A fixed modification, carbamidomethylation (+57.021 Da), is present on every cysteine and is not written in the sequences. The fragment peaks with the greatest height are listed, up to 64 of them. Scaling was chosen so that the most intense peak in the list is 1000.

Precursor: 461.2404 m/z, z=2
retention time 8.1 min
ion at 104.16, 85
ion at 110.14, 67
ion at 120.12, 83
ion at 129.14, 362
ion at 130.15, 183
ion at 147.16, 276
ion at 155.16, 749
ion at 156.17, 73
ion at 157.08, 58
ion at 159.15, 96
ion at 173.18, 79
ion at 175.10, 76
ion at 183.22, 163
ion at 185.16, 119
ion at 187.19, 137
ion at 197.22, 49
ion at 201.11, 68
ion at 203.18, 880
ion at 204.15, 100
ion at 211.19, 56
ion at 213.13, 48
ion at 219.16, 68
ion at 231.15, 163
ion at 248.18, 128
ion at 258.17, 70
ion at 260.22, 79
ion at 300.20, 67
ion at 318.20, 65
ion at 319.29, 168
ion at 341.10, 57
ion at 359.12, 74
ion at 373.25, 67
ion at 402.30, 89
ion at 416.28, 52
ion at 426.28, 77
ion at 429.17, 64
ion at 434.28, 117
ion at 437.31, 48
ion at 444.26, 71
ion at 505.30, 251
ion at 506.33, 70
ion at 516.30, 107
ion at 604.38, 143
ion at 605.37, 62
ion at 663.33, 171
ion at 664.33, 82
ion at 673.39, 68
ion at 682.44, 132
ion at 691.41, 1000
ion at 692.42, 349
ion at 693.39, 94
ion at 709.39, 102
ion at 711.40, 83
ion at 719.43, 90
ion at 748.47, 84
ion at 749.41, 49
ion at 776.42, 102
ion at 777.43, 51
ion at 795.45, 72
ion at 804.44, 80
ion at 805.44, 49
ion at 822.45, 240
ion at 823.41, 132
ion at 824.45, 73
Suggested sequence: VMSVADATK (prob. 99%)
Modifications: none | Elemental formula: C38H68N10O14S | Monoisotopic mass: 920.4637 Da | Precursor error: +2.7 ppm | Matched intensity: 53% | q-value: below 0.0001 | Species: Nitrosopumilus maritimus | Precursor neutral mass: 920.466 Da | Order taken from the database: none
Fragment matches:
ion at 104.16, 85 immonium M
ion at 110.14, 67 n/a
ion at 120.12, 83 n/a
ion at 129.14, 362 y1-18
ion at 130.15, 183 n/a
ion at 147.16, 276 y1
ion at 155.16, 749 n/a
ion at 156.17, 73 n/a
ion at 157.08, 58 n/a
ion at 159.15, 96 n/a
ion at 173.18, 79 n/a
ion at 175.10, 76 n/a
ion at 183.22, 163 n/a
ion at 185.16, 119 n/a
ion at 187.19, 137 n/a
ion at 197.22, 49 n/a
ion at 201.11, 68 n/a
ion at 203.18, 880 a2
ion at 204.15, 100 n/a
ion at 211.19, 56 n/a
ion at 213.13, 48 b2-18
ion at 219.16, 68 n/a
ion at 231.15, 163 b2
ion at 248.18, 128 y2
ion at 258.17, 70 n/a
ion at 260.22, 79 n/a
ion at 300.20, 67 b3-18
ion at 318.20, 65 b3
ion at 319.29, 168 y3
ion at 341.10, 57 n/a
ion at 359.12, 74 n/a
ion at 373.25, 67 n/a
ion at 402.30, 89 n/a
ion at 416.28, 52 y4-18
ion at 426.28, 77 n/a
ion at 429.17, 64 n/a
ion at 434.28, 117 y4
ion at 437.31, 48 n/a
ion at 444.26, 71 n/a
ion at 505.30, 251 y5
ion at 506.33, 70 y5 iso1
ion at 516.30, 107 n/a
ion at 604.38, 143 y6
ion at 605.37, 62 y6 iso1
ion at 663.33, 171 n/a
ion at 664.33, 82 n/a
ion at 673.39, 68 y7-18
ion at 682.44, 132 n/a
ion at 691.41, 1000 y7
ion at 692.42, 349 y7 iso1
ion at 693.39, 94 n/a
ion at 709.39, 102 n/a
ion at 711.40, 83 n/a
ion at 719.43, 90 n/a
ion at 748.47, 84 n/a
ion at 749.41, 49 n/a
ion at 776.42, 102 n/a
ion at 777.43, 51 n/a
ion at 795.45, 72 n/a
ion at 804.44, 80 y8-18
ion at 805.44, 49 n/a
ion at 822.45, 240 y8
ion at 823.41, 132 y8 iso1
ion at 824.45, 73 n/a

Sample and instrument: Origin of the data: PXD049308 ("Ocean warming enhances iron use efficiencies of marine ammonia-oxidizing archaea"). The sample was prepared from Nitrosopumilus maritimus SCM1. Conditions of this sample: strain: SCM1; material: whole cells; medium: trace metal clean medium with 1 mM ammonia. Protease for the digest: trypsin. Mass spectrometer: Orbitrap Fusion. Expect fragment mass errors of up to 0.5 m/z.